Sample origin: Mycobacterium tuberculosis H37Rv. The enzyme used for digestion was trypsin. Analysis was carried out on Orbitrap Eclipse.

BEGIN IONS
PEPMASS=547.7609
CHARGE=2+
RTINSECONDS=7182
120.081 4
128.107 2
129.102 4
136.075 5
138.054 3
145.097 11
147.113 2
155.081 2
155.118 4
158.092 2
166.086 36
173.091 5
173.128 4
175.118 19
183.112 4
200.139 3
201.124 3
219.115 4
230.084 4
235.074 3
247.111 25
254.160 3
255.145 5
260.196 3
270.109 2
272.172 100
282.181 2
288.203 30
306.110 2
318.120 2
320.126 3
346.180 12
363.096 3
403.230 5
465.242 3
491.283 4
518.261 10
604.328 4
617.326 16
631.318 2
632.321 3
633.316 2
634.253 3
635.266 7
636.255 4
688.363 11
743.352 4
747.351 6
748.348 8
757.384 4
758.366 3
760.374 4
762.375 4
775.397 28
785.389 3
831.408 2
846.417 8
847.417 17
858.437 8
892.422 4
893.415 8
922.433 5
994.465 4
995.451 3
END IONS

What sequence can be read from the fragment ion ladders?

In neutral form, the 2+ precursor at m/z 547.7609 has a mass of 1093.507 Da.

y-ion ladder, read starting at the C-terminus, from H2O plus a proton (19.018):
y1 175.118: +156.100 = R
y2 288.203: +113.085 = L/I
y3 403.230: +115.027 = D
y4 518.261: +115.031 = D
y5 617.326: +99.065 = V
y6 688.363: +71.037 = A
y7 775.397: +87.034 = S
y8 922.433: +147.036 = M(+15.99)
How far from the last y ion to MH+? 172.08 = maybe A + T; order not shown

b ions in order from the N-terminus, measured from a proton (1.007):
b2 173.091: +172.084 = maybe A + T; order not shown
b3 320.126: +147.035 = M(+15.99)

These singly charged ions give only part of the sequence: [gap 172.084]M(ox)SAVDDLR. Any L could be I.

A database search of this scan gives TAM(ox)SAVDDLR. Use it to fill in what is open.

TA accounts for the 172.084 gap (calc. 172.085).
The peptide's calculated mass is 1093.507 Da.

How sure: 0.99
Peak assignments: y2 = 288.203 | y7 = 775.397 | y1 = 175.118 | y5 = 617.326 | y6 = 688.363 | a2 = 145.097 | y4 = 518.261 | y8-CH4SO = 858.437 | y8 = 922.433 | b2 = 173.091 | y3 = 403.230 | y7-H2O = 757.384 | b3 = 320.126 | y7-NH3 = 758.366 | b2-H2O = 155.081 | y1-NH3 = 158.092 | internal AM(ox)S = 306.110